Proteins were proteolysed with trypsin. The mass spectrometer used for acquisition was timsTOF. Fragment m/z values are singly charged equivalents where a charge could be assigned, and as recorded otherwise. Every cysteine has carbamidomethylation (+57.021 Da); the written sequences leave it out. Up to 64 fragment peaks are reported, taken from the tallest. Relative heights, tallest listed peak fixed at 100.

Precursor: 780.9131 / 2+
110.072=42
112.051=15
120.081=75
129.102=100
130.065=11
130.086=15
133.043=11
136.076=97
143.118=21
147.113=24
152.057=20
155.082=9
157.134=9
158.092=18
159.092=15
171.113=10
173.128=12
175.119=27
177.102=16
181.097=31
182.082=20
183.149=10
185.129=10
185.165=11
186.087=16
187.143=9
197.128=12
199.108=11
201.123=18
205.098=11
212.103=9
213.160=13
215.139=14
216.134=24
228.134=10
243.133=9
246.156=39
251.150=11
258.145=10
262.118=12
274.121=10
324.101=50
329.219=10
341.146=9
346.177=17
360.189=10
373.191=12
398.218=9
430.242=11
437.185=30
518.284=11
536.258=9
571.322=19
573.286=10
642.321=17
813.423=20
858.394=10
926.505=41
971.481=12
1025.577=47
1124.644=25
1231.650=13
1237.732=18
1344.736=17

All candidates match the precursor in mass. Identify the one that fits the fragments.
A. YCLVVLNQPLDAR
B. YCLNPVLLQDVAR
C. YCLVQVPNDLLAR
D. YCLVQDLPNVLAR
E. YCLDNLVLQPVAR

Choice A, YCLVVLNQPLDAR. The b and y ion matches total 11 for A, 6 for B, 8 for C, 8 for D and 6 for E.

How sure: 99%
What each peak is: 133.04 [immonium C(cam)] | 136.08 [immonium Y] | 158.09 [y1-NH3] | 175.12 [y1] | 246.16 [y2] | 324.10 [b2] | 373.19 [internal CLV] | 437.19 [b3] | 536.26 [b4] | 571.32 [y5] | 813.42 [y7] | 926.51 [y8] | 1025.58 [y9] | 1124.64 [y10] | 1237.73 [y11]